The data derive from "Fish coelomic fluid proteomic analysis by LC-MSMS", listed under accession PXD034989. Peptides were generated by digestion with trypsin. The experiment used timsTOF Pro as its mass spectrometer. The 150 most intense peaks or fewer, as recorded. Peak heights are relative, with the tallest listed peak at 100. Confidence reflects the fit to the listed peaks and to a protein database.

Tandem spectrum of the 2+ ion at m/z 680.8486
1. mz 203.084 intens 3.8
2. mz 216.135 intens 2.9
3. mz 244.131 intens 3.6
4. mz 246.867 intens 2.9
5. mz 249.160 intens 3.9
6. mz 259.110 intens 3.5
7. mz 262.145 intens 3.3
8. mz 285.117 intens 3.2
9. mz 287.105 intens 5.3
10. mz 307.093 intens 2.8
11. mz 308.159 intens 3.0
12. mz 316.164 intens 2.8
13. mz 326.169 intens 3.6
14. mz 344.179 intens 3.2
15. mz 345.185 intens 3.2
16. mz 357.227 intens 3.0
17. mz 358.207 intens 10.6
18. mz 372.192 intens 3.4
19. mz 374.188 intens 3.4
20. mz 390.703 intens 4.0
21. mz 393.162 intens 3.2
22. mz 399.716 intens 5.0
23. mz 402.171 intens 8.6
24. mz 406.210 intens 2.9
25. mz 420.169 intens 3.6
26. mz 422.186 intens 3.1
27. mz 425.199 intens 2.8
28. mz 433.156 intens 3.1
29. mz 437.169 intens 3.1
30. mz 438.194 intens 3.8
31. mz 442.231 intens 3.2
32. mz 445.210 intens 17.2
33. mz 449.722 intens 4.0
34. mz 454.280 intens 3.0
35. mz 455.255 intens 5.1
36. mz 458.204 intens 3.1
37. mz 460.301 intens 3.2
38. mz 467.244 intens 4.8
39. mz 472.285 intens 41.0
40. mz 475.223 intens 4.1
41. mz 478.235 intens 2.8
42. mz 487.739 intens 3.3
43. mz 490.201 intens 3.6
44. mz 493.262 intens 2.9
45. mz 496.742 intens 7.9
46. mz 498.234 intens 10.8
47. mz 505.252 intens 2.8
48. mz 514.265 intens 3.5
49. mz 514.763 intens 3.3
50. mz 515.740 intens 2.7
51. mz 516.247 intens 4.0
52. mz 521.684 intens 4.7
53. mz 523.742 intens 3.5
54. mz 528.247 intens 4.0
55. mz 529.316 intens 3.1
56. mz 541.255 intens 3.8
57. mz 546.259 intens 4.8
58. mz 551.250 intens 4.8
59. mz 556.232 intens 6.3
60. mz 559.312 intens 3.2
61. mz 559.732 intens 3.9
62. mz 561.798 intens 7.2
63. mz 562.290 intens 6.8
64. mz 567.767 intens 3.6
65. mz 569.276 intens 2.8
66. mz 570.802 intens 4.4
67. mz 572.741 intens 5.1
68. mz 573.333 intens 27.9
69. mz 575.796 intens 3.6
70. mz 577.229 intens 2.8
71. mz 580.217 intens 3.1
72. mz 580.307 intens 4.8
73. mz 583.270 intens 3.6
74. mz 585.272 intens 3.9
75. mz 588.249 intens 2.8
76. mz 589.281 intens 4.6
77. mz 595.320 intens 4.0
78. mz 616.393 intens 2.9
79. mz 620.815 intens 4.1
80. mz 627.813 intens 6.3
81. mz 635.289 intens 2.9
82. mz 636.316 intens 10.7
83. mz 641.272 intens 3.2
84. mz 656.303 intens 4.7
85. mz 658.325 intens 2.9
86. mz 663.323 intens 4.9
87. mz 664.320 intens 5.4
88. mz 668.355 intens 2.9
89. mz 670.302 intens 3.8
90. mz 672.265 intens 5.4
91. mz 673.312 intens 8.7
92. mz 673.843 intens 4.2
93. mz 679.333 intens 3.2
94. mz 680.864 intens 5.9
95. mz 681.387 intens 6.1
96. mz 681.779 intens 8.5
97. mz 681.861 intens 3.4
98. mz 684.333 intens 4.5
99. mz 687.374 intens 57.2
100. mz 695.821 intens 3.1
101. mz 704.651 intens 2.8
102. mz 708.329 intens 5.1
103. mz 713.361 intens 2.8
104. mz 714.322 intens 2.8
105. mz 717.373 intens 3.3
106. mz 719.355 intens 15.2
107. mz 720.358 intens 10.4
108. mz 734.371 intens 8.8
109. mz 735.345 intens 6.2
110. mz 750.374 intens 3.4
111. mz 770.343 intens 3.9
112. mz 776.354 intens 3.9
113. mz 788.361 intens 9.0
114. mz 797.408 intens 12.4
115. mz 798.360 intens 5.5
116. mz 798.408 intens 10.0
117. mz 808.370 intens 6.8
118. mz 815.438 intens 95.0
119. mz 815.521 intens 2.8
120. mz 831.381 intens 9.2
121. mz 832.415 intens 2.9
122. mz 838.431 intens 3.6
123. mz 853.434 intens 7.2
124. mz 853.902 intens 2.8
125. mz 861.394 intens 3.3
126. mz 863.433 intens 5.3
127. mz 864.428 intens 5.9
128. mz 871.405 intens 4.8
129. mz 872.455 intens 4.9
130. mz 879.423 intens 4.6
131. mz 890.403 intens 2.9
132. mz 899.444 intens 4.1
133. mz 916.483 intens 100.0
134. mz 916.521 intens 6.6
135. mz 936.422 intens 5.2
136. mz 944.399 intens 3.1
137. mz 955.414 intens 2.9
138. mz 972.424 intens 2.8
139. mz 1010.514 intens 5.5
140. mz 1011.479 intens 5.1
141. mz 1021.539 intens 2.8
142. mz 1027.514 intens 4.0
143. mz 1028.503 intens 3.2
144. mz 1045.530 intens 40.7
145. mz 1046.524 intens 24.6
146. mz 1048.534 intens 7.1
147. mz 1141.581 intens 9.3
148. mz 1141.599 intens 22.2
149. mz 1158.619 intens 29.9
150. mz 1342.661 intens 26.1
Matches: {"AMLETQNTPTVR": "very high"}
Chemical formula: C56H97N17O20S
Mass error: +0.7 ppm
Bonds covered: 7 of 11
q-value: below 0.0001
Protein: Uncharacterized protein (GSONMT00033285001, A0A060Z7F0)
Position in protein: 45-56
Fragment matches: {"203.08": "b2+", "316.16": "b3+", "326.17": "int(LET-H2O)", "344.18": "int(LET)", "357.23": "y3-H2O+", "358.21": "y3-NH3+", "445.21": "b4+", "454.28": "y4-H2O+", "455.26": "y4-NH3+", "472.29": "y4+", "475.22": "int(MLET)", "514.27": "y9-H2O++", "514.76": "y9-H2O++ M+1", "528.25": "b5-H2O+", "546.26": "b5+", "570.80": "y10-H2O++", "573.33": "y5+", "636.32": "y11-H2O++", "656.30": "b6-H2O+", "687.37": "y6+", "770.34": "b7-H2O+", "788.36": "b7+", "815.44": "y7+", "871.41": "b8-H2O+", "899.44": "y8-NH3+", "916.48": "y8+", "1027.51": "y9-H2O+", "1028.50": "y9-NH3+", "1045.53": "y9+", "1046.52": "y9+ M+1", "1141.58": "y10-NH3+", "1158.62": "y10+"}